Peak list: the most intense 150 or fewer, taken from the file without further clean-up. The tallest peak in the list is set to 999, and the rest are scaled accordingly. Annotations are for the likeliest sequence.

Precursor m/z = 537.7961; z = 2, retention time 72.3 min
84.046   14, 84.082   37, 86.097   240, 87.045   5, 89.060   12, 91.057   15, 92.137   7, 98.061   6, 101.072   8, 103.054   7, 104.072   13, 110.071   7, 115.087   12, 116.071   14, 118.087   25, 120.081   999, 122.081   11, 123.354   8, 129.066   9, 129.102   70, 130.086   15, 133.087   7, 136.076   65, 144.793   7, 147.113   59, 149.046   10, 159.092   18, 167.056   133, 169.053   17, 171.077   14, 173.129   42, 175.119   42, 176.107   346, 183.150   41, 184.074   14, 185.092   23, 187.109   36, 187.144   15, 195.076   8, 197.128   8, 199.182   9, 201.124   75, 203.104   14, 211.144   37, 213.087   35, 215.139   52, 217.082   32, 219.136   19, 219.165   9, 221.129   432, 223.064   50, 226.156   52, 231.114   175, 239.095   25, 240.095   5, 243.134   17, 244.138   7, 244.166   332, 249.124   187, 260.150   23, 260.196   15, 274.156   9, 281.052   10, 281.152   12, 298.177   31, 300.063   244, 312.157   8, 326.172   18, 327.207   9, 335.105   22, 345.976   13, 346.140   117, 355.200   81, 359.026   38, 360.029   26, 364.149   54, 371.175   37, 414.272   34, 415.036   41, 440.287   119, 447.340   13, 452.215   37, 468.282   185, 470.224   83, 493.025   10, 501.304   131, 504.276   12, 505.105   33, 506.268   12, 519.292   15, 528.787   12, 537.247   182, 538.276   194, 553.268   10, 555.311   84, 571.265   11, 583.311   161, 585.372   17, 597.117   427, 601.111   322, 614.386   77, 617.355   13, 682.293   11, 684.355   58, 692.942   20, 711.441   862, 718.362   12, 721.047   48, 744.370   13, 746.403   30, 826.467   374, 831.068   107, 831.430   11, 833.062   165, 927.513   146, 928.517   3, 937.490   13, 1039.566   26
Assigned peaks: y1+ +K (147.113) | y2+ +P (244.166) | y4+ +GI (414.272) | y5+ +S (501.304) | y6+ +L (614.386) | y7+ +P (711.441) | y8+ +D (826.467) | y9+ +T (927.513) | b2+ +FT (249.124) | b3+ +D (364.149) | b8+ (831.430) | y1-H2O+ (129.102) | y1-NH3+ (130.086) | y2-H2O+ (226.156) | b2-H2O+ (231.114) | b3-H2O+ (346.140) | a2+ (221.129) | p-H2O++ (528.787) | LS-CO internal (173.129) | PL-CO internal (183.150) | DP-CO internal (185.092) | LS internal (201.124) | PL internal (211.144) | DP internal (213.087) | TD internal (217.082) | PLS internal (298.177) | DPL internal (326.172) | PLSG internal (355.200) | PLSGI internal (468.282) | imm K-NH3 (84.082) | imm L/I (86.097) | imm F (120.081) | y9+ 13C (928.517)
Possible peptides:
1. FTDPLSGIPK (confidence 0.99)
Formula: C50H79N11O15
Monoisotopic mass: 1073.5757 Da
Backbone bonds with an ion: 8 of 9
Protein match: Semaphorin-6D (SEMA6D, Q8NFY4)
Residues: 635-644
Precursor neutral mass: 1073.578 Da
Order not shown by the fragments: G7-I8

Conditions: Material from Homo sapiens was analysed. Sample details: extract: MHC class I immunoprecipitated peptides. These are peptides measured without any protease digest. Acquisition was done on orbitrap.